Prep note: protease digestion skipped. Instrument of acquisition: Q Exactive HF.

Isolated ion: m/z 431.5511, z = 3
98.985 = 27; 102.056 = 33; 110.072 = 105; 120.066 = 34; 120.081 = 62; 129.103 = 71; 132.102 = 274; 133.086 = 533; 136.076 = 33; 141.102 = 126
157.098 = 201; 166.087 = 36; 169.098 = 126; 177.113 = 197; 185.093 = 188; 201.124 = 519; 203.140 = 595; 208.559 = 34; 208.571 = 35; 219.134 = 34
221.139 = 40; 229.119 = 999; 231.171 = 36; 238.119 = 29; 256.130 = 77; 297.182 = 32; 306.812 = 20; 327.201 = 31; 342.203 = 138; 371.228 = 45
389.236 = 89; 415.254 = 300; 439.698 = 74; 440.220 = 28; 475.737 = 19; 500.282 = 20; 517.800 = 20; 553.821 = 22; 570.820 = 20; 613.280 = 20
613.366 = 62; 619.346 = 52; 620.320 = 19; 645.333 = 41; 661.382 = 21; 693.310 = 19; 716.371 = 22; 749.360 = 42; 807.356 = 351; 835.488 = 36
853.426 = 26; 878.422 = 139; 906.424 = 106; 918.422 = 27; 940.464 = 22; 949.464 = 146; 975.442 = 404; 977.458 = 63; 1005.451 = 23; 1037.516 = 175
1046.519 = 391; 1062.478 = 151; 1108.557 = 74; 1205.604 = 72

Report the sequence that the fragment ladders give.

Precursor at m/z 431.5511 and 3+, hence neutral mass 1291.631 Da.

Series: y; read from: C-terminus; start: water plus a proton (19.018):
y1 132.102: +113.084 = L/I
y2 231.171: +99.069 = V
y ion 645.333: +414.162 = an unassigned stretch
y ion 716.371: +71.038 = A
y ion 853.426: +137.055 = H
y ion 940.464: +87.038 = S
y ion 1037.516: +97.052 = P
y ion 1108.557: +71.041 = A
y ion 1205.604: +97.047 = P
Step from the final y ion to the whole peptide (MH+): 87.03 = S

b ions read from the N-terminal end; the starting point is a proton (1.007):
b2 185.093: +184.086 = tentatively P + S, order unknown
b3 256.130: +71.037 = A
b5 440.220: +184.090 = tentatively P + S, order unknown
b ion 1005.451: +565.231 = an unassigned stretch
b ion 1062.478: +57.027 = G
Spacing between the final b ion and MH+ minus water: 212.15 = tentatively L/I + V, order unknown

Across the two ladders, b 1005.451 to the complement of y 645.333: 357.14 = an unassigned stretch

That gives SPAPSHA[357.14]GVL; these steps do not settle the rest. Leu and Ile weigh the same, so both are written L.

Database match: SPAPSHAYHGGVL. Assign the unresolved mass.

- YHG: calculated 357.144, observed 357.14
Total: 1291.631 Da calculated, 1291.631 Da from the precursor.

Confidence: 0.99
Fragment ions: y1 at 132.102, a2 at 157.098, b2 at 185.093, y10 at 1037.516, b11 at 1062.478, Imm-H at 110.072, b3 at 256.130, y11 at 1108.557, y12 at 1205.604, a10 at 977.458, y6 at 645.333, y2 at 231.171, Imm-Y at 136.076, y4-H2O at 327.201, b3-H2O at 238.119, b5 at 440.220, y8 at 853.426, b10 at 1005.451, y7 at 716.371, y9 at 940.464, internal-PSHAYH at 693.310